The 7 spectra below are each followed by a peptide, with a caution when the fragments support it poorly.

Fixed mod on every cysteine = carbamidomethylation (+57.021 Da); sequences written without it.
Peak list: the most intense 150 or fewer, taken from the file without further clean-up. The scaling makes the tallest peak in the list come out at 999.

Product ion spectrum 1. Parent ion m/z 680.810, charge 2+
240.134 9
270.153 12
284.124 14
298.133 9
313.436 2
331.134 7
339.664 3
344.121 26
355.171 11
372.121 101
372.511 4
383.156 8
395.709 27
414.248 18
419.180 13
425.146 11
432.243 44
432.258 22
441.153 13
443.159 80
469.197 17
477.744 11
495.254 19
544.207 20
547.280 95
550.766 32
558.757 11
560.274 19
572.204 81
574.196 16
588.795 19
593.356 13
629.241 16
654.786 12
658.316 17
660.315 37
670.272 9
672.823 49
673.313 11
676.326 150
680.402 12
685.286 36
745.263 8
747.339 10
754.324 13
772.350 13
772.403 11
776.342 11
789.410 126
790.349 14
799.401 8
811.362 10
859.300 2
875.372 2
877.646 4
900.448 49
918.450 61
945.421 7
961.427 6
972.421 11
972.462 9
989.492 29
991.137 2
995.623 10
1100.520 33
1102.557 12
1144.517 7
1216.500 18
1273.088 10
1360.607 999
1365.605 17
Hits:
1. EME[Dehydrated]AELEDERK, probability 85%
2. other, probability 15%
From protein: Myosin-9 (MYH9, P35579)
Position in protein: 1593-1603
Assigned peaks:
ion	m/z
precursor	1360.607
y5	676.326
y6	789.410
b3	372.121
y4	547.280
b5	572.204
b4	443.159
y7	918.450
y7-H2O	900.448
b6	685.286
y9	1100.520
y9 2+	550.766
y8	989.492
a3	344.121
y3	432.258
a5	544.207
y8 2+	495.254
y3-H2O	414.248
y5-H2O	658.316
b4-H2O	425.146
y8-NH3	972.462

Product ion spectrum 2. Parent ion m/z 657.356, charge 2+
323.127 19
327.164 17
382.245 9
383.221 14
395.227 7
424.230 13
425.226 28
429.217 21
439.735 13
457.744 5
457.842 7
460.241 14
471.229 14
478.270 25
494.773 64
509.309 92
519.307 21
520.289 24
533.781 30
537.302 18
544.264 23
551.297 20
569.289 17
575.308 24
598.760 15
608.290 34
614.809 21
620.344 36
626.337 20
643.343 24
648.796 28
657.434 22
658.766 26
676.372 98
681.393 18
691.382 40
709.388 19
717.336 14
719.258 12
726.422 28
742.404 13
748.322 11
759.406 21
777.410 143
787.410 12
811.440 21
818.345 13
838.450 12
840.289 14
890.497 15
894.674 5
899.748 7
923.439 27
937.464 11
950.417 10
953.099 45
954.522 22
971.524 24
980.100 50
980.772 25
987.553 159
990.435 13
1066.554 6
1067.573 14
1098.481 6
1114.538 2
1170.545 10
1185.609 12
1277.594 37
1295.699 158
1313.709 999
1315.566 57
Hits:
1. [Glu->pyro-Glu]-ESKPLTAQQTTK, probability 60%
2. other, probability 40%
Assigned peaks:
ion	m/z
precursor	1313.709
y9	987.553
y7	777.410
y6	676.372
a5	509.309
b7-H2O	691.382
b6-H2O	620.344
b10 2+	533.781
b11-H2O 2+	575.308
y7-H2O	759.406
b7	709.388
b5	537.302
a7	681.393
b3	327.164
y8	890.497
y4-NH3	460.241
b10	1066.554

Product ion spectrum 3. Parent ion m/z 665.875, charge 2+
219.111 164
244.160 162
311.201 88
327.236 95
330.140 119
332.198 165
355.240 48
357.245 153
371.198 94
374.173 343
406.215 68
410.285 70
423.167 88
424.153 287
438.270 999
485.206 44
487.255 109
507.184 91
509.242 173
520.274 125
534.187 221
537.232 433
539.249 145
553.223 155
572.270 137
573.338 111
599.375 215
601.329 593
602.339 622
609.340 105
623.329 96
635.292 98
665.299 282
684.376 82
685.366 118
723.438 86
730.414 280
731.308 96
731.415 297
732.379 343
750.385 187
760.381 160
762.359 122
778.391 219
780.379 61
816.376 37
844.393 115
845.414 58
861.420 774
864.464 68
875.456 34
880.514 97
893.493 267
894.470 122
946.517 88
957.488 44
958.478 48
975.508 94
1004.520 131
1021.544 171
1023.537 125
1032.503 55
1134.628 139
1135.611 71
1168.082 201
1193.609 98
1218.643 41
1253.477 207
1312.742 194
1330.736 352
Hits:
1. [Delta:H(2)C(2)]-LGLQYMELIPK, probability 90%
From protein: LIM and cysteine-rich domains protein 1 (LMCD1, Q9NZU5)
Position in protein: 129-139
Assigned peaks:
ion	m/z
b4	438.270
b7	861.420
b5	601.329
precursor	1330.736
b6	732.379
int. MEL	374.173
int. YME	424.153
y6	730.414
y7	893.493
y5	599.375
y8	1021.544
y3	357.245
y9	1134.628
y8-NH3	1004.520
b7-NH3	844.393
a5	573.338
int. QYM	423.167
b8-NH3	957.488
y7-H2O	875.456

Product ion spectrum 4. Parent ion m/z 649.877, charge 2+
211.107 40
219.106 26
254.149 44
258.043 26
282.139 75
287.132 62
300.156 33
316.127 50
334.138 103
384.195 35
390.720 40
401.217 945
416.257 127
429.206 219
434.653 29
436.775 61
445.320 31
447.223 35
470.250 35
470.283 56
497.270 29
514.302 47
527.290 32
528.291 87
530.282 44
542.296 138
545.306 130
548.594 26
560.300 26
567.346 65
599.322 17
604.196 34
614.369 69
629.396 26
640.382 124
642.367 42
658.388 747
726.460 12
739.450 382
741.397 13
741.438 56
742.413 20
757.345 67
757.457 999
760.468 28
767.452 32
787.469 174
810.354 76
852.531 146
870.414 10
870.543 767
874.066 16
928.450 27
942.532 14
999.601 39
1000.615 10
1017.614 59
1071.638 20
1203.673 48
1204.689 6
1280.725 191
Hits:
1. LD[Dehydrated]AFLVLEQLR, probability 65%
2. other, probability 35%
Assigned peaks:
ion	m/z
y6	757.457
a4	401.217
y7	870.543
y5	658.388
y6-H2O	739.450
b4	429.206
y7-H2O	852.531
b5	542.296
y4	545.306
y3	416.257
y5-H2O	640.382
y8	1017.614
int. D[Dehydrated]AF	316.127
a5	514.302
a3	254.149
b2	211.107
y8-H2O	999.601
y4-H2O	527.290
y9-NH3	1071.638

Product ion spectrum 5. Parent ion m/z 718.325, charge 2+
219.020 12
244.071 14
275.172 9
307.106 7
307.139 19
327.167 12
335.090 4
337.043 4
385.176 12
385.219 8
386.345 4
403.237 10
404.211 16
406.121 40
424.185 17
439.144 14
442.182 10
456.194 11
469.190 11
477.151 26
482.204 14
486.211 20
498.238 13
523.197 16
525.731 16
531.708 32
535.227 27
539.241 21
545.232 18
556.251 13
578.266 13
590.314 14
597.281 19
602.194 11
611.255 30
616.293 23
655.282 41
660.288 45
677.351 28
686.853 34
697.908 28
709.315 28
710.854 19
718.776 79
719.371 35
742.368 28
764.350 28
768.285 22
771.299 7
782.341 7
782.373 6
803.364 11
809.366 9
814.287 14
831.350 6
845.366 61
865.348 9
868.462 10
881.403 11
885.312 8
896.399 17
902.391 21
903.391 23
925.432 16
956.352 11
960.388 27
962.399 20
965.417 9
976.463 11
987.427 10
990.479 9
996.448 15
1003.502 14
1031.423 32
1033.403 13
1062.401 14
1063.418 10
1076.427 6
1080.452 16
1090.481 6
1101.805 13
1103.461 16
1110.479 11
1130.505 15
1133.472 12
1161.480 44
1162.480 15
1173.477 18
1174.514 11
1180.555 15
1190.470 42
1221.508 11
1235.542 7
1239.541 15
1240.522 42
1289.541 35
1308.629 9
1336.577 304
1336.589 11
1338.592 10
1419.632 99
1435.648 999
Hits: none found

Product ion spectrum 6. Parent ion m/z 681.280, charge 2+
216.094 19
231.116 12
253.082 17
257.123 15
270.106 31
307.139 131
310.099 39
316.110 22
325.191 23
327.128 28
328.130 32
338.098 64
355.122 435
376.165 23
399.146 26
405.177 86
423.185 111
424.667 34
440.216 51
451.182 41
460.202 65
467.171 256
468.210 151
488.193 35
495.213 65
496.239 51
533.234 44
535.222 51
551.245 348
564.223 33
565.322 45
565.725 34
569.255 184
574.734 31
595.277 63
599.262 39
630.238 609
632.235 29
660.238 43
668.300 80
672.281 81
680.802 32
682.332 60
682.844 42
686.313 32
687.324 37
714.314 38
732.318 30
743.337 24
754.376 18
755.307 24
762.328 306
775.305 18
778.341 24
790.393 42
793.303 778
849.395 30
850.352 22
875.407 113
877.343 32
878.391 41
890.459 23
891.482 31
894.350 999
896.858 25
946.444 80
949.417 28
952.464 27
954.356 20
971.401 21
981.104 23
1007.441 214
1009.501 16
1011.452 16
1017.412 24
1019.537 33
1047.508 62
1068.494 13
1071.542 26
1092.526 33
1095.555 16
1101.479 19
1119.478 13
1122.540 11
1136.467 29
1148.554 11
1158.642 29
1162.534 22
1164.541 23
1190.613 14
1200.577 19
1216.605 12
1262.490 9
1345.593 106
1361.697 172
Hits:
1. [Glu->pyro-Glu]-ENELTYYCCK, probability 75%
2. other, probability 25%
Assigned peaks:
ion	m/z
y6	894.350
y5	793.303
y4	630.238
b3	355.122
b5-H2O	551.245
y3	467.171
y7	1007.441
b5	569.255
b4	468.210
y2	307.139
precursor-H2O 2+	672.281
y7-H2O 2+	495.213
b3-NH3	338.098
a4	440.216
b4-NH3	451.182
b6-H2O	714.314
b6	732.318
y8	1136.467
a3	327.128

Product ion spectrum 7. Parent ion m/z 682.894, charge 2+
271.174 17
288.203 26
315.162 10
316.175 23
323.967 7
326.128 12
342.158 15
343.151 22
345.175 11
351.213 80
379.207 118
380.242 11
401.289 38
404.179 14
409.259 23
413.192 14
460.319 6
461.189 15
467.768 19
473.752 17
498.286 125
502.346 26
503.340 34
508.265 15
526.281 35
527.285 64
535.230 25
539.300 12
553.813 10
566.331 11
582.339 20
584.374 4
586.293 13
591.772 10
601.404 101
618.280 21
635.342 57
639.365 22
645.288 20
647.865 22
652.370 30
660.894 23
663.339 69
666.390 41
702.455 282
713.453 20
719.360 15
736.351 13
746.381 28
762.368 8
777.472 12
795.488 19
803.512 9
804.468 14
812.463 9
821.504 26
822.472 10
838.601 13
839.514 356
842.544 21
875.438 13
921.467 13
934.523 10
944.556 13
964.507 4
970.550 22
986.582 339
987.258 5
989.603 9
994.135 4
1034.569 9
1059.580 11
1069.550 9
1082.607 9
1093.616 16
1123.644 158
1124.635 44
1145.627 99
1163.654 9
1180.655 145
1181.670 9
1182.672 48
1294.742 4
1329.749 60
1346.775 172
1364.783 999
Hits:
1. ALGHFHTVTLLR, probability 99%
From protein: Basement membrane-specific heparan sulfate proteoglycan core protein (HSPG2, P98160)
Position in protein: 3753-3764
Peptide ends: one end was not made by the enzyme
Assigned peaks:
ion	m/z
precursor	1364.783
y7	839.514
y8	986.582
y6	702.455
y9	1123.644
y10	1180.655
a5	498.286
b4	379.207
y5	601.404
a4	351.213
b6	663.339
a6	635.342
y3	401.289
b5	526.281
b7-H2O	746.381
y2	288.203
y7-H2O	821.504
y2-NH3	271.174
b9-H2O 2+	473.752
b5-H2O	508.265
int. GHF	342.158
b10 2+	539.300
b10-H2O	1059.580
y9-NH3 2+	553.813
y10-NH3	1163.654
b9	964.507
y5-NH3	584.374

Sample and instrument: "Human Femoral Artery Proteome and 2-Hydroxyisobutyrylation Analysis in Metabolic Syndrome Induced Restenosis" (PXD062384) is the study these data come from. The analysed material came from Homo sapiens. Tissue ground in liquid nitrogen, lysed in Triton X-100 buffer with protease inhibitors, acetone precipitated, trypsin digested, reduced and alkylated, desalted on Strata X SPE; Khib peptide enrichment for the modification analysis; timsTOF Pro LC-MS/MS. enzyme=trypsin. Tandem mass spectra were obtained on timsTOF Pro. Processing: isotope clusters collapsed and converted to charge 1; other peaks left as measured.